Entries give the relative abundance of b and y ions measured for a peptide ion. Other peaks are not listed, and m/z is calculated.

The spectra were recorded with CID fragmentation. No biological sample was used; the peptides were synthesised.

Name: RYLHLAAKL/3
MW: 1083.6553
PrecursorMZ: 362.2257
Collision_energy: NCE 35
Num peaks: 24
130.602 3 y2++
132.102 16 y1
160.589 1 b2++
166.121 2 y3++
201.639 2 y4++
258.181 21 y5++
260.197 12 y2
320.172 5 b2
326.711 17 y6++
331.234 22 y3
377.722 79 b6++
383.253 1 y7++
402.271 86 y4
433.256 100 b3
464.784 1 y8++
477.288 50 b8++
515.355 69 y5
570.315 85 b4
652.414 2 y6
683.399 8 b5
754.436 13 b6
765.498 1 y7
825.473 12 b7
928.561 1 y8

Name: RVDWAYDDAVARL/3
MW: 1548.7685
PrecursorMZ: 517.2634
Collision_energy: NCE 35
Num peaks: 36
180.124 1 y3++
186.106 1 b3++
229.658 2 y4++
256.177 1 b2
265.176 1 y5++
279.145 5 b4++
288.203 10 y2
314.664 5 b5++
322.690 6 y6++
359.240 72 y3
371.204 3 b3
380.203 7 y7++
396.195 19 b6++
453.709 17 b7++
458.309 59 y4
461.735 19 y8++
497.254 4 y9++
511.222 2 b8++
529.346 12 y5
546.741 89 b9++
557.283 3 b4
590.293 1 y10++
596.275 50 b10++
628.320 28 b5
631.794 14 b11++
644.373 11 y6
647.807 1 y11++
697.341 1 y12++
709.844 100 b12++
759.400 11 y7
791.383 16 b6
906.410 3 b7
922.463 2 y8
993.500 1 y9
1021.437 4 b8
1092.474 9 b9

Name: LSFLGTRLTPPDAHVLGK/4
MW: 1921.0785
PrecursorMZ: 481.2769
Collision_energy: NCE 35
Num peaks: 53
147.113 1 y1
159.113 1 y3++
185.120 1 y5+++
201.123 6 b2
204.134 1 y2
208.799 1 y6+++
247.141 1 y7+++
277.176 1 y5++
279.492 1 y8+++
311.843 1 y9+++
312.695 14 y6++
317.218 1 y3
345.526 1 y10+++
348.192 3 b3
370.208 1 y7++
383.221 1 y11+++
388.227 1 b7++
416.287 2 y4
418.735 1 y8++
435.254 2 y12+++
444.769 2 b8++
461.276 5 b4
467.261 26 y9++
487.944 17 y14+++
495.293 3 b9++
502.940 1 b14+++
517.785 2 y10++
518.297 1 b5
525.639 20 y15+++
535.963 1 b15+++
543.819 1 b10++
553.346 1 y5
573.658 1 b16+++
574.661 100 y16+++
592.665 1 b17+++
603.672 33 y17+++
619.345 1 b6
624.383 1 y6
649.859 3 b12++
652.378 1 y12++
731.412 6 y14++
739.410 1 y7
775.446 1 b7
787.954 2 y15++
803.441 1 b15++
836.462 2 y8
861.489 1 y16++
888.494 1 b17++
888.530 1 b8
905.005 1 y17++
933.515 2 y9
989.578 2 b9
1034.563 1 y10

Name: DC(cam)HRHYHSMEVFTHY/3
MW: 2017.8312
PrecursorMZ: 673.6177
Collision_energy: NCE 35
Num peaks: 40
207.066 1 b3++
276.065 2 b2
284.132 3 y4++
285.116 1 b4++
319.140 30 y2
353.646 5 b5++
398.187 2 y6++
413.124 5 b3
420.188 16 y3
435.177 11 b6++
503.707 71 b7++
507.223 4 y8++
547.223 31 b8++
567.256 31 y4
569.225 51 b4
575.753 29 y9++
612.743 21 b9++
657.285 24 y10++
666.325 11 y5
677.264 28 b10++
706.284 27 b5
725.814 10 y11++
726.798 88 b11++
795.367 28 y6
800.333 88 b12++
803.865 12 y12++
850.856 100 b13++
869.347 46 b6
872.394 25 y13++
919.386 35 b14++
926.408 26 y7
952.409 2 y14++
1006.406 9 b7
1013.440 48 y8
1093.438 2 b8
1150.499 7 y9
1224.479 1 b9
1313.562 1 y10
1353.521 1 b10
1452.590 1 b11

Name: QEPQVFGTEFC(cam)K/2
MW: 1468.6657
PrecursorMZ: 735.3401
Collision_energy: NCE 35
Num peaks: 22
258.108 10 b2
307.143 3 y2
355.161 1 b3
454.212 7 y3
483.220 1 b4
558.263 1 y9++
582.288 7 b5
583.254 7 y4
606.790 100 y10++
671.311 1 y11++
684.302 6 y5
729.357 2 b6
741.324 14 y6
887.426 2 b8
888.392 55 y7
987.460 12 y8
1016.468 1 b9
1115.519 1 y9
1163.537 1 b10
1212.572 54 y10
1323.567 2 b11
1341.614 1 y11

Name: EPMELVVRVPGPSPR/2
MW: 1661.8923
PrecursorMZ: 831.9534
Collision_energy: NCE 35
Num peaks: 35
272.172 1 y2
355.203 1 y7++
358.143 1 b3
359.204 1 y3
433.254 1 y8++
456.257 1 y4
482.788 1 y9++
487.186 1 b4
513.278 1 y5
527.292 1 b9++
532.322 1 y10++
588.864 10 y11++
600.270 1 b5
604.329 1 b11++
610.331 9 y6
653.385 3 y12++
696.371 1 b13++
699.338 2 b6
709.399 5 y7
718.906 4 y13++
767.432 100 y14++
798.407 2 b7
865.500 1 y8
954.508 3 b8
964.569 1 y9
1053.576 3 b9
1063.637 1 y10
1150.629 1 b10
1176.721 1 y11
1207.650 1 b11
1304.703 1 b12
1305.764 1 y12
1391.735 1 b13
1488.788 1 b14
1533.857 1 y14

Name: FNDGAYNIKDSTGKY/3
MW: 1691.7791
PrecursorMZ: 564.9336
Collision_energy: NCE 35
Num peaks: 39
182.081 3 y1
184.102 1 y3++
262.119 16 b2
278.142 1 y5++
310.176 1 y2
335.656 1 y6++
367.198 1 y3
377.146 8 b3
399.703 4 y7++
434.167 1 b4
456.245 3 y8++
468.245 1 y4
505.204 5 b5
513.267 8 y9++
555.277 6 y5
569.762 1 b10++
594.798 28 y10++
613.278 1 b11++
630.317 19 y11++
658.828 35 y12++
663.802 1 b12++
668.267 1 b6
670.304 5 y6
692.312 1 b13++
716.341 100 y13++
756.360 16 b14++
773.363 47 y14++
782.310 1 b7
798.399 3 y7
895.394 1 b8
911.483 1 y8
1023.489 1 b9
1025.526 1 y9
1138.516 1 b10
1188.589 1 y10
1225.548 1 b11
1316.648 1 y12
1326.596 1 b12
1383.618 1 b13

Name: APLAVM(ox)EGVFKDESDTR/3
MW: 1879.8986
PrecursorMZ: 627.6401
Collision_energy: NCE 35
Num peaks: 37
175.119 1 y1
276.167 57 y2
282.181 9 b3
304.138 1 y5++
353.218 8 b4
391.194 2 y3
425.699 3 y7++
452.287 7 b5
478.226 5 y4
499.233 9 y8++
548.767 3 y9++
577.278 7 y10++
599.322 8 b6
607.268 11 y5
637.826 3 b12++
641.799 4 y11++
702.347 8 b13++
715.317 24 y12++
722.295 16 y6
728.365 3 b7
745.863 1 b14++
764.851 56 y13++
785.386 3 b8
800.370 80 y14++
803.377 100 b15++
850.390 3 y7
853.901 4 b16++
856.912 91 y15++
884.455 7 b9
905.438 8 y16++
997.458 2 y8
1031.523 7 b10
1096.527 1 y9
1153.548 1 y10
1159.618 1 b11
1274.645 1 b12
1282.591 1 y11

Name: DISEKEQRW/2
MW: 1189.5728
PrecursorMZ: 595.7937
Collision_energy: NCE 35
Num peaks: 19
205.097 1 y1
229.118 9 b2
316.150 4 b3
361.198 7 y2
373.701 10 y5++
438.222 5 y6++
445.193 7 b4
481.738 100 y7++
489.257 41 y3
493.749 34 b8++
538.280 92 y8++
573.288 7 b5
618.299 39 y4
702.330 16 b6
746.394 30 y5
830.389 2 b7
875.437 10 y6
962.469 25 y7
986.490 1 b8

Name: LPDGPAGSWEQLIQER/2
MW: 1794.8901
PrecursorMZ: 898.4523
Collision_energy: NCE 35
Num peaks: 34
304.162 4 y2
326.171 3 b3
383.193 2 b4
432.220 31 y3
480.245 1 b5
545.304 24 y4
551.282 6 b6
551.288 6 y8++
594.804 1 y9++
608.304 3 b7
623.315 1 y10++
658.388 22 y5
695.336 3 b8
707.360 16 y12++
735.870 33 y13++
786.447 30 y6
793.384 4 y14++
841.910 100 y15++
881.415 5 b9
915.489 30 y7
1010.458 8 b10
1101.569 42 y8
1138.516 6 b11
1188.601 31 y9
1245.622 57 y10
1251.600 11 b12
1316.659 7 y11
1364.684 13 b13
1413.712 18 y12
1470.734 16 y13
1492.743 2 b14
1585.760 14 y14
1621.786 4 b15
1682.813 1 y15